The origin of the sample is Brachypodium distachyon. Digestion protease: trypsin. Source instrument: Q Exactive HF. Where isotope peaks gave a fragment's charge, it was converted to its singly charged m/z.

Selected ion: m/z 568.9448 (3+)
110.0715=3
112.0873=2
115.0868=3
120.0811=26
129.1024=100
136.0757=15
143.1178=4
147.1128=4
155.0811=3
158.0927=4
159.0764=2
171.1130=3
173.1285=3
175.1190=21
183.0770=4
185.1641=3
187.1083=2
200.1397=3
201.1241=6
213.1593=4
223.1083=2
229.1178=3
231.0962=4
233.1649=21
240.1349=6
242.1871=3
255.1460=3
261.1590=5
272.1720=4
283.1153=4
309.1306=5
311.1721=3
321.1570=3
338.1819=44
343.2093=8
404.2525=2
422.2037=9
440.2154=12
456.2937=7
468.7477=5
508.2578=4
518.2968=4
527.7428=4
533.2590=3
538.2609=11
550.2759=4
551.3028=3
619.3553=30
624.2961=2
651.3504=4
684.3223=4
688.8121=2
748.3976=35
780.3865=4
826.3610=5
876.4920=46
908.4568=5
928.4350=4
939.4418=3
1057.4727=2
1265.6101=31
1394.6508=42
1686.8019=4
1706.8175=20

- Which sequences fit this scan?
  - [Gln->pyro-Glu]-QAKEEAEREIAEYR [0.99]

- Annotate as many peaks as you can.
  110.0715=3 n/a
112.0873=2 R-17 immonium
115.0868=3 n/a
120.0811=26 n/a
129.1024=100 n/a
136.0757=15 Y immonium
143.1178=4 n/a
147.1128=4 n/a
155.0811=3 a2
158.0927=4 y1-17
159.0764=2 n/a
171.1130=3 n/a
173.1285=3 n/a
175.1190=21 y1
183.0770=4 b2
185.1641=3 n/a
187.1083=2 n/a
200.1397=3 n/a
201.1241=6 n/a
213.1593=4 n/a
223.1083=2 n/a
229.1178=3 n/a
231.0962=4 n/a
233.1649=21 n/a
240.1349=6 n/a
242.1871=3 n/a
255.1460=3 n/a
261.1590=5 n/a
272.1720=4 n/a
283.1153=4 n/a
309.1306=5 n/a
311.1721=3 b3
321.1570=3 y2-17
338.1819=44 y2
343.2093=8 n/a
404.2525=2 n/a
422.2037=9 b4-18
440.2154=12 b4
456.2937=7 n/a
468.7477=5 y7(2+)
508.2578=4 y12(3+)
518.2968=4 n/a
527.7428=4 b9(2+)
533.2590=3 n/a
538.2609=11 y4
550.2759=4 n/a
551.3028=3 n/a
619.3553=30 n/a
624.2961=2 n/a
651.3504=4 y5
684.3223=4 b12(2+)
688.8121=2 n/a
748.3976=35 n/a
780.3865=4 y6
826.3610=5 n/a
876.4920=46 n/a
908.4568=5 n/a
928.4350=4 n/a
939.4418=3 n/a
1057.4727=2 n/a
1265.6101=31 y10
1394.6508=42 y11
1686.8019=4 n/a
1706.8175=20 n/a